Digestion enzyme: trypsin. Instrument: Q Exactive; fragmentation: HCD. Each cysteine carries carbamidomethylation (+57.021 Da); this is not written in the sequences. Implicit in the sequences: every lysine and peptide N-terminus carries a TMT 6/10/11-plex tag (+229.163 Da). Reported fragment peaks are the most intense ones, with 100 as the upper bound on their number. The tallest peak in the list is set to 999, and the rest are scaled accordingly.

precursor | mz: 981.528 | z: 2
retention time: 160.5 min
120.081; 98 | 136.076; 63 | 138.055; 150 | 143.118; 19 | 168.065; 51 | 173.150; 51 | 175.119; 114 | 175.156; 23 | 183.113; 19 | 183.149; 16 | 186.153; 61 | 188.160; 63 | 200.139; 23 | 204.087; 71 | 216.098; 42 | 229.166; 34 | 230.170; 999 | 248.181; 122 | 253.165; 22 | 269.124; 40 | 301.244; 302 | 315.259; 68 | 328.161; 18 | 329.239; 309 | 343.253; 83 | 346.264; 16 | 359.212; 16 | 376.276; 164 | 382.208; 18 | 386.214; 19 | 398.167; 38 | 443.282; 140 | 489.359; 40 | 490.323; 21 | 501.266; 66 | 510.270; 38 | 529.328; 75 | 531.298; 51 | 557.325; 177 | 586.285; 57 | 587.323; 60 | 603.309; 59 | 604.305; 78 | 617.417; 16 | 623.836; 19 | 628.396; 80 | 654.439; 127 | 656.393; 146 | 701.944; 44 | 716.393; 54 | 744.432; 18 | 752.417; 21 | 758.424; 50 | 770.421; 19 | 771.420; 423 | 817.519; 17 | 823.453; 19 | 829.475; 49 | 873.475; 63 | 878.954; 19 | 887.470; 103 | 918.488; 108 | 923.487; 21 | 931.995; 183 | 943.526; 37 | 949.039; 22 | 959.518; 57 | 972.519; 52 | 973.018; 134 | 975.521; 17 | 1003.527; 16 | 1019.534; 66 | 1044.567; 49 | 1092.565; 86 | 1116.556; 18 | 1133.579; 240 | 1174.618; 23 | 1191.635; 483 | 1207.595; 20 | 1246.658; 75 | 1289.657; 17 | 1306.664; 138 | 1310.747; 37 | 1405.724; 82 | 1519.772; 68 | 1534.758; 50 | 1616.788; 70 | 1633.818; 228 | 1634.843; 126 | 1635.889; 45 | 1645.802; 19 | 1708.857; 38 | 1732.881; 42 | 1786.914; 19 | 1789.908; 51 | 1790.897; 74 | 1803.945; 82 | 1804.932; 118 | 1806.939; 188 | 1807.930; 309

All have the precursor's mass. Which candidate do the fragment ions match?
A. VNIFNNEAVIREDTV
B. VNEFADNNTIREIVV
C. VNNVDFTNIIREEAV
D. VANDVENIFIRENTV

Option C: VNNVDFTNIIREEAV. b and y ion matches: 4 for A, 4 for B, 21 for C and 2 for D.

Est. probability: 0.99
Matched peaks: [(603.309, "y5"), (716.393, "y6"), (829.475, "y7"), (943.526, "y8"), (1044.567, "y9"), (1191.635, "y10"), (1306.664, "y11"), (1405.724, "y12"), (1519.772, "y13"), (1633.818, "y14"), (329.239, "b1"), (443.282, "b2"), (557.325, "b3"), (656.393, "b4"), (771.420, "b5"), (918.488, "b6"), (1019.534, "b7"), (1133.579, "b8"), (1246.658, "b9"), (758.424, "b11^2"), (887.470, "b13^2"), (586.285, "y5-NH3"), (1174.618, "y10-NH3"), (1616.788, "y14-NH3"), (1116.556, "b8-NH3"), (878.954, "b13-NH3^2"), (301.244, "a1"), (529.328, "a3"), (628.396, "a4"), (972.519, "precursor-H2O^2"), (973.018, "precursor-NH3^2"), (216.098, "TN internal"), (328.161, "NNV internal"), (120.081, "Imm-F"), (230.170, "whole tag")]